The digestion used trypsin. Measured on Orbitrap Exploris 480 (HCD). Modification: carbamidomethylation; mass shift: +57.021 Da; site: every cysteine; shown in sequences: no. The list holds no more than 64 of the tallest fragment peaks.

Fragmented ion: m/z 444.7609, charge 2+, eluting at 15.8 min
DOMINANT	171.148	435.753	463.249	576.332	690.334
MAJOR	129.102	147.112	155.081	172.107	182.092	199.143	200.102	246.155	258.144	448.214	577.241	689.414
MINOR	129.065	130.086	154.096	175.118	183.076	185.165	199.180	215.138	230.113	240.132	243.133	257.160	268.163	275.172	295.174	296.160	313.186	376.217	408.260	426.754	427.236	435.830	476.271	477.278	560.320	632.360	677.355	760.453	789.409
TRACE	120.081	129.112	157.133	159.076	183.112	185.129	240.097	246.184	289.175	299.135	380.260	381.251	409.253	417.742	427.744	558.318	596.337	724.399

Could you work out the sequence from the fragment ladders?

Precursor m/z 444.7609, charge 2+, neutral mass 887.507 Da.

The y series goes from the C-terminus, and its starting value is water plus a proton (19.018):
y1 147.112: +128.094 = K
y2 275.172: +128.060 = Q
y3 376.217: +101.045 = T
y4 463.249: +87.032 = S
y5 576.332: +113.083 = L/I
y6 689.414: +113.082 = L/I
y7 760.453: +71.039 = A
Spacing between the final y ion and MH+: 128.06 = Q

Start at 1.007 (a proton) and follow the b series from the N-terminus:
b2 200.102: +199.095 = a gap, perhaps A + Q
b3 313.186: +113.084 = L/I

matched_peptide = QAILSTQK; calculated_mass = 887.508 Da. Telling L from I takes more than these masses.

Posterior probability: 0.99
Ion assignments: y1-H2O at 129.102, y1-NH3 at 130.086, y1 at 147.112, int. AI-CO at 157.133, a2 at 172.107, b2-H2O at 182.092, b2-NH3 at 183.076, int. AI at 185.129, b2 at 200.102, int. TQ at 230.113, y2-H2O at 257.160, y2-NH3 at 258.144, y2 at 275.172, b3-H2O at 295.174, b3-NH3 at 296.160, b3 at 313.186, y3 at 376.217, b4-H2O at 408.260, parent-H2O^2 at 435.753, y4 at 463.249, y5-H2O at 558.318, y5 at 576.332, b6-H2O at 596.337, y6 at 689.414, b7-H2O at 724.399, y7 at 760.453